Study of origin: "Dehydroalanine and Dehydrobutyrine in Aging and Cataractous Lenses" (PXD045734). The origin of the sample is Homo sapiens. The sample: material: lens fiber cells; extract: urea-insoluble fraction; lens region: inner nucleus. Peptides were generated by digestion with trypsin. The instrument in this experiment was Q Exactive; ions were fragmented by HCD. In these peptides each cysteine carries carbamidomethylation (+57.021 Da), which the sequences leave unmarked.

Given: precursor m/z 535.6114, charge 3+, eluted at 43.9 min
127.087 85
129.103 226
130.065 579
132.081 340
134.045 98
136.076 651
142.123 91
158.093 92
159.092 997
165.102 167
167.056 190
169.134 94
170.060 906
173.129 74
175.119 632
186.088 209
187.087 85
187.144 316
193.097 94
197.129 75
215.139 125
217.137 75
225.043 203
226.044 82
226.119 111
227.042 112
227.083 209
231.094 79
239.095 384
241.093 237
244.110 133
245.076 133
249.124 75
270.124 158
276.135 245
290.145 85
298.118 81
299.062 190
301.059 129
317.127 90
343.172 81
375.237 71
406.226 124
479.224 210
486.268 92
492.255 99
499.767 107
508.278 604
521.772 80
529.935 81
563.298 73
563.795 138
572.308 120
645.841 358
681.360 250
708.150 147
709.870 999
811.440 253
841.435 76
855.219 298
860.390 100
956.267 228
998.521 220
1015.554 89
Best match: WGAFQPQMQSLRR
Est. probability: 0.99
Molecular formula: C71H109N23O18S
Theoretical neutral mass: 1603.8042 Da
Mass error: +5.1 ppm
Matched intensity: 37%
Backbone bonds with an ion: 6 of 12
Observed mass: 1603.812 Da
Peptide ends: one end was not made by the enzyme
Order taken from the database: P6-R12
Interpreted peaks: 175.12 y1; 1015.55 y8; 508.28 y8^2+; 572.31 y9^2+; 645.84 y10^2+; 681.36 y11^2+; 709.87 y12^2+; 244.11 b2; 158.09 y1-NH3; 998.52 y8-NH3; 499.77 y8-NH3^2+; 563.30 y9-H2O^2+; 563.80 y9-NH3^2+; 529.94 precursor-NH3^3+; 276.14 internal GAF; 159.09 immonium W